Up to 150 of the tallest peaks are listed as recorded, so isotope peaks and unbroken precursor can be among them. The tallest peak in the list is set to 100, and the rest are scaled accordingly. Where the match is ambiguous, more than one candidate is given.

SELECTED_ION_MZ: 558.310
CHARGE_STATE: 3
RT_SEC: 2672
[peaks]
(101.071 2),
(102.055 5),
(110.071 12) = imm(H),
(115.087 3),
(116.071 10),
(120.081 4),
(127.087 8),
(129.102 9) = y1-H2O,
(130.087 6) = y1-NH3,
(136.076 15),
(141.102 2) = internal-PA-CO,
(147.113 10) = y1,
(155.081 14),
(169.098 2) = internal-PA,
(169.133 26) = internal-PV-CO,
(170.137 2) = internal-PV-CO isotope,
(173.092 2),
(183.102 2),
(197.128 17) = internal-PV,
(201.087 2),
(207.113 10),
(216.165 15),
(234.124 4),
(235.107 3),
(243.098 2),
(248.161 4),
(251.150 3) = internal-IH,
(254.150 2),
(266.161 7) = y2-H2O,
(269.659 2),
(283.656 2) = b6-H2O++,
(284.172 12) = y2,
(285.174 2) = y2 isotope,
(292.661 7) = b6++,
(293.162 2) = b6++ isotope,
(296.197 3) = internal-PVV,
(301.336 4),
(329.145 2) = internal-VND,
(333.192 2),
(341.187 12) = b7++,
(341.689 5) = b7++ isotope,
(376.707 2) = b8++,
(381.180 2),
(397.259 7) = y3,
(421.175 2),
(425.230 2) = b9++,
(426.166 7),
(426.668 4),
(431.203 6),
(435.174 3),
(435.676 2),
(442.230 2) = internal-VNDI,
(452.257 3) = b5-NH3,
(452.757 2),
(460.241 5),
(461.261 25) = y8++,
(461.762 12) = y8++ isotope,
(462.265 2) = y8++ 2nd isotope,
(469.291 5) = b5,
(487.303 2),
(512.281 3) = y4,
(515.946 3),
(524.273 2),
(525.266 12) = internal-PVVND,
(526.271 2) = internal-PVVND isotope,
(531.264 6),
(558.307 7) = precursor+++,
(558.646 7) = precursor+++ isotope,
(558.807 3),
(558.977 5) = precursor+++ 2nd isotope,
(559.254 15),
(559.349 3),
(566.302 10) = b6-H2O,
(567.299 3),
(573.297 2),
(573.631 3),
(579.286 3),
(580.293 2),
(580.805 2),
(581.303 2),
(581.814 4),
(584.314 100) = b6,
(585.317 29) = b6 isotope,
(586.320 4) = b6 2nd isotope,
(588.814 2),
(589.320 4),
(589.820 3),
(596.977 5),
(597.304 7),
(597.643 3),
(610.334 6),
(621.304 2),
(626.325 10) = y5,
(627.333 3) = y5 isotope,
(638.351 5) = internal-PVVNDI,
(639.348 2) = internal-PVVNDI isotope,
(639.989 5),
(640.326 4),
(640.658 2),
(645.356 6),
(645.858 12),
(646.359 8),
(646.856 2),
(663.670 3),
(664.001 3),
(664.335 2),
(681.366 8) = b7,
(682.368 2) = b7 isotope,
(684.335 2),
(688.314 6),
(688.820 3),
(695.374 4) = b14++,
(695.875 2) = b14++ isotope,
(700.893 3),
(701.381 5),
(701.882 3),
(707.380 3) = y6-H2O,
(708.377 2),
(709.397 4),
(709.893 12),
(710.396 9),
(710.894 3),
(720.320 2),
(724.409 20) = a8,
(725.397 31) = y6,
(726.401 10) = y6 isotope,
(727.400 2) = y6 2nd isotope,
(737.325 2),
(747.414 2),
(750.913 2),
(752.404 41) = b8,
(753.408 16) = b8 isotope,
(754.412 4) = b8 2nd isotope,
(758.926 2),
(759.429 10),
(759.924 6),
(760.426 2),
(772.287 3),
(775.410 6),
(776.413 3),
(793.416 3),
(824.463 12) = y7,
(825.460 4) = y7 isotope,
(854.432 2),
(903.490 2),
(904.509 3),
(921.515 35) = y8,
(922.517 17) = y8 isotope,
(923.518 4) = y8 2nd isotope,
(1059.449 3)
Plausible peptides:
  ARLAGDPAPVVNDIHK	very high
Elemental formula: C73H121N23O22
Matched intensity: 61%
Bond coverage: 11 of 15
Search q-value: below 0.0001
Observed mass: 1671.908 Da

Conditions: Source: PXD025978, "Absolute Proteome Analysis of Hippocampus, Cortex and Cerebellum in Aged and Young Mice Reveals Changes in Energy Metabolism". The biological source of the sample is Mus musculus. The sample: strain: C57BL/10J; extract: SDS lysate, MED FASP LysC and trypsin digest. The digest was prepared with trypsin. Instrument = Q Exactive HF; fragmentation = HCD.